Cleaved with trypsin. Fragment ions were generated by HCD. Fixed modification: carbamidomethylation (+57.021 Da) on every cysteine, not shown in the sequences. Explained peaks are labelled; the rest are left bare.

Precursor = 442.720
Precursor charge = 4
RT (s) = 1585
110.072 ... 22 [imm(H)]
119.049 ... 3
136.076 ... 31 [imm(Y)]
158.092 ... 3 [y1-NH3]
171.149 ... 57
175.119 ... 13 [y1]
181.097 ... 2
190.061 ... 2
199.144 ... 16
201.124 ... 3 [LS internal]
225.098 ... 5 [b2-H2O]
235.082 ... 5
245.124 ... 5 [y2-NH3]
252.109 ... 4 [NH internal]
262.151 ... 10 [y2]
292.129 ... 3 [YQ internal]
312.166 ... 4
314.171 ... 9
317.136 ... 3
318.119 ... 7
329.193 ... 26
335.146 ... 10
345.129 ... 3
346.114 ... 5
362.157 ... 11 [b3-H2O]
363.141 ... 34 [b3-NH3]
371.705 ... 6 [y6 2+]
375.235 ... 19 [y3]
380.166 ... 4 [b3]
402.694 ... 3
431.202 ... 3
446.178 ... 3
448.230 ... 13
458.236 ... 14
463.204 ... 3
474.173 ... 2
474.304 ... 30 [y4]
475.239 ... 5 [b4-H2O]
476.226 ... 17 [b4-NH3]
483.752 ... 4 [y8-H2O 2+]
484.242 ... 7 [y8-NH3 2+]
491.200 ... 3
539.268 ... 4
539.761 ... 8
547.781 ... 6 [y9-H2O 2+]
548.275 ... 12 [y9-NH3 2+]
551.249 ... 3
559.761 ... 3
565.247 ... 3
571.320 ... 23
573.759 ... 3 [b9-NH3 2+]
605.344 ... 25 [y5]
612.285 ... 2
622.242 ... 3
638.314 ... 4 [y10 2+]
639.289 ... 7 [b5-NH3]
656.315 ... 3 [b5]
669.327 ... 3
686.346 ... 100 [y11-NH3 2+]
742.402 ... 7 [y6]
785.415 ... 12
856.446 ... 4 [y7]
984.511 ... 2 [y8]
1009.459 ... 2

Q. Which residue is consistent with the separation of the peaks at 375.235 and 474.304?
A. Gap of 99.069 observed, consistent with residue mass 99.068 for valine (V).

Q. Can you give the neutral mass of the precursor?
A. Taking the proton mass 1.00728 off the m/z and then multiplying by 4 gives 1766.851 Da.

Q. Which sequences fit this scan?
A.
1. QNHIYQQNHMVLSR - 0.90